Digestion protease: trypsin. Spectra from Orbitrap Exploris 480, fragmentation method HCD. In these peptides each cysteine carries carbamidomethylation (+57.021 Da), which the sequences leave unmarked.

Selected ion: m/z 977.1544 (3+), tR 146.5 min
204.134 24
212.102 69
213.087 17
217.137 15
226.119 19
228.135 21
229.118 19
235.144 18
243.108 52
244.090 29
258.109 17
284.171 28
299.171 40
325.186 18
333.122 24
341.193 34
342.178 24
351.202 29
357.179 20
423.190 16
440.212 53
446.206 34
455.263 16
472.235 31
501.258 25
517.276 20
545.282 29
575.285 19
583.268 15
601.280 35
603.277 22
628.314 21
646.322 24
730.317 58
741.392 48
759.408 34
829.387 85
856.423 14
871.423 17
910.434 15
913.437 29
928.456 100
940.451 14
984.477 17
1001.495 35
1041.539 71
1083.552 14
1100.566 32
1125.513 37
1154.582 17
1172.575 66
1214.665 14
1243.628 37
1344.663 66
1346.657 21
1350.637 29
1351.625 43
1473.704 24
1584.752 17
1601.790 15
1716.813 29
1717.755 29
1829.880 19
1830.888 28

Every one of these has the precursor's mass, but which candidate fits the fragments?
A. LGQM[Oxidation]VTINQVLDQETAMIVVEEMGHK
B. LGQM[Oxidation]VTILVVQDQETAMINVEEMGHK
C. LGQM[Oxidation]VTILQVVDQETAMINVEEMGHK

Final answer: A, LGQM[Oxidation]VTINQVLDQETAMIVVEEMGHK.

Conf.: high
Peaks accounted for:
y2	284.171
y3	341.193
y4	472.235
y5	601.280
y6	730.317
y7	829.387
y8	928.456
y9	1041.539
y10	1172.575
y11	1243.628
y12	1344.663
y13	1473.704
y15	1716.813
y16	1829.880
b3	299.171
b4	446.206
b5	545.282
b6	646.322
b7	759.408
b9	1001.495
b10	1100.566
y5-H2O	583.268
y8-H2O	910.434
y10-H2O	1154.582
y14-NH3	1584.752
b6-H2O	628.314
b7-H2O	741.392
b8-NH3	856.423
b9-NH3	984.477
b10-NH3	1083.552
a5	517.276
internal-IN	228.135
internal-LD	229.118
internal-NQ	243.108
internal-DQ	244.090
internal-QE	258.109
internal-GQM[Oxidation]	333.122
internal-NQV	342.178
internal-LDQ	357.179
internal-INQV	455.263
y16 isotope	1830.888